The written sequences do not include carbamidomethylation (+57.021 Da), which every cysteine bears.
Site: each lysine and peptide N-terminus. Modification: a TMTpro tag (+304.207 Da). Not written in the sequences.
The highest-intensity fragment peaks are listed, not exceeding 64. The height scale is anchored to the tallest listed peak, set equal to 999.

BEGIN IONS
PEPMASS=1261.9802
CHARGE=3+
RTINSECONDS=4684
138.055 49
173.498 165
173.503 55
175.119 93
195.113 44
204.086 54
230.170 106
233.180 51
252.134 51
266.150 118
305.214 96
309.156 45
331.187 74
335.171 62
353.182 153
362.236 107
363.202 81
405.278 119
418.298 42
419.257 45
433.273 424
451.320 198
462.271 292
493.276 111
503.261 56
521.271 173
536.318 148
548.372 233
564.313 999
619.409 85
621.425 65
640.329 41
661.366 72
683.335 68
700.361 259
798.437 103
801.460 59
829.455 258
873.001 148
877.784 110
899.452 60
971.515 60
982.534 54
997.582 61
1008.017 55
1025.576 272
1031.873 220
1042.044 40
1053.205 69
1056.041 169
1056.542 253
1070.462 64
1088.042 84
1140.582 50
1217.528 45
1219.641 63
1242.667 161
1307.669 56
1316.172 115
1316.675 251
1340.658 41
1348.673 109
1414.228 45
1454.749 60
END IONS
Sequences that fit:
1. GAMPPAPVPPGTPAPPGPAAM(+15.99)M(+15.99)PDGTLGLTPPTTER [0.85]
2. anything else [0.15]
Mass error: +4.8 ppm; Matched intensity: 53%; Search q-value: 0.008; Residues the ladder does not order: P5-A6, P7-V8, P9-M22, P23-D24, G25-L27, G28-T30, P31-E35
Annotated peaks: 175.119 (y1), 700.361 (y6), 971.515 (y9), 1242.667 (y12), 1454.749 (y14), 362.236 (b1), 433.273 (b2), 564.313 (b3), 661.366 (b4), 829.455 (b6), 1025.576 (b8), 683.335 (y6-NH3), 1340.658 (y13-NH3), 405.278 (a2), 536.318 (a3), 801.460 (a6), 997.582 (a8), 252.134 (PPG internal), 266.150 (PPA internal), 353.182 (PPGT internal), 363.202 (PPAP internal), 462.271 (PPAPV internal), 521.271 (PPGTPA internal), 305.214 (intact tag)

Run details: The sample was obtained from Rattus norvegicus. Recorded for this sample: material: whole brain. The peptides come from proteins digested with trypsin. MS instrument: Orbitrap Fusion | fragmentation: HCD.